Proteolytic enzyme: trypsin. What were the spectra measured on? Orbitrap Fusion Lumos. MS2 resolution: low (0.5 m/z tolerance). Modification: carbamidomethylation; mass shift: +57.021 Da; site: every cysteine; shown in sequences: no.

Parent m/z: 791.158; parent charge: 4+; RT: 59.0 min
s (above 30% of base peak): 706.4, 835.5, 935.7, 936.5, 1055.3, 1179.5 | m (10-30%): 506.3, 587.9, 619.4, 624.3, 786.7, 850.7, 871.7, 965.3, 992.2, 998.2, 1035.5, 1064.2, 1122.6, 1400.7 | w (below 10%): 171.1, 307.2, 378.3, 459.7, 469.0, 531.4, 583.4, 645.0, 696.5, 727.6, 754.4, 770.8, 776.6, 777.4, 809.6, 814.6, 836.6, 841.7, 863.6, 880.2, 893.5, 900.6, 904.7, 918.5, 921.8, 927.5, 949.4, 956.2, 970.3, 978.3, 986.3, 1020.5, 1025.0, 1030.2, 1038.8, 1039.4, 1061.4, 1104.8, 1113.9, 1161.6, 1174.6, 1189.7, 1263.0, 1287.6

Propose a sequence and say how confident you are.
AVEQKACNCLLLKVNQIGSVTESIQACK
Probability: 99%

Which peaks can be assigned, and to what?
936.5 y8 | 1179.5 y11 | 935.7 b16 2+ | 835.5 y7 | 1055.3 b19-H2O 2+ | 706.4 y6 | 992.2 b17 2+ | 1400.7 b12 | 1064.2 b19 2+ | 998.2 y26 3+ | 871.7 b15 2+ | 506.3 y4 | 1122.6 y10 | 1035.5 y9 | 619.4 y5 | 624.3 b16 3+ | 587.9 b10 2+ | 814.6 b14 2+ | 918.5 y8-H2O | 1161.6 y11-H2O | 1020.5 b18 2+ | 378.3 y3 | 1287.6 b11 | 1113.9 b20 2+ | 836.6 y7 M+1 | 531.4 b9 2+ | 1174.6 b10 | 469.0 y8 2+ | 307.2 y2 | 1061.4 b9 | 171.1 b2

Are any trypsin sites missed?
The peptide has 2, after K5 and K13.

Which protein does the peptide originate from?
Beta-enolase (ENO3, A0ABM5EJR9), residues 331 to 358.

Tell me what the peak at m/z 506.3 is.
m/z 506.3 represents y4, namely the last 4 residues (QACK), charge 1+.

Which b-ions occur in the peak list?
b2, b9, b10, b11, b12, b14, b15, b16, b17, b18, b19 and b20.